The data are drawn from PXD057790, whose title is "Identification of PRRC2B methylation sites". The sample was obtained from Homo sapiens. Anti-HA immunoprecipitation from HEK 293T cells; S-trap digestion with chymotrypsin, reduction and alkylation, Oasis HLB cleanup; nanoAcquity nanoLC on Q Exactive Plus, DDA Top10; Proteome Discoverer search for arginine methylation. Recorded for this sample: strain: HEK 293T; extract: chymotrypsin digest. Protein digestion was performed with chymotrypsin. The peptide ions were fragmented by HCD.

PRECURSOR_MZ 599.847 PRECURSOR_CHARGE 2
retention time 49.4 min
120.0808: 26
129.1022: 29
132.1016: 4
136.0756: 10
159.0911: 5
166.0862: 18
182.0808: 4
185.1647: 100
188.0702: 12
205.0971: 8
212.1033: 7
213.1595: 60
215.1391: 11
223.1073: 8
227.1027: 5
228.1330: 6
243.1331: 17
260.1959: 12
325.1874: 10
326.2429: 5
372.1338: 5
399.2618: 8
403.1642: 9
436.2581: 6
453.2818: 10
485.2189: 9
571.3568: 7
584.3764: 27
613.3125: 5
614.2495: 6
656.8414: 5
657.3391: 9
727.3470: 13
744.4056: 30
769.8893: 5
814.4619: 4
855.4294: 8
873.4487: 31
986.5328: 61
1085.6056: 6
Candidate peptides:
#1 LVLEC(+57.02)PNLKL - 99%
Mods: carbamidomethylation on C5
Calculated monoisotopic mass: 1197.6791 Da
Intensity explained: 67%
Bonds covered: 7 of 9
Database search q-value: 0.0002
Species: Homo sapiens
Precursor neutral mass: 1197.679 Da
Peak assignments:
132.10 → y1
185.16 → a2
212.10 → internal-PN
213.16 → b2
215.14 → internal-LE-CO
228.13 → internal-NL
243.13 → internal-LE
260.20 → y2
325.19 → internal-PNL
326.24 → b3
372.13 → internal-C(+57.02)PN
403.16 → internal-LEC(+57.02)
453.28 → internal-PNLK
485.22 → internal-C(+57.02)PNL
584.38 → y5
744.41 → y6
873.45 → y7
986.53 → y8
1085.61 → y9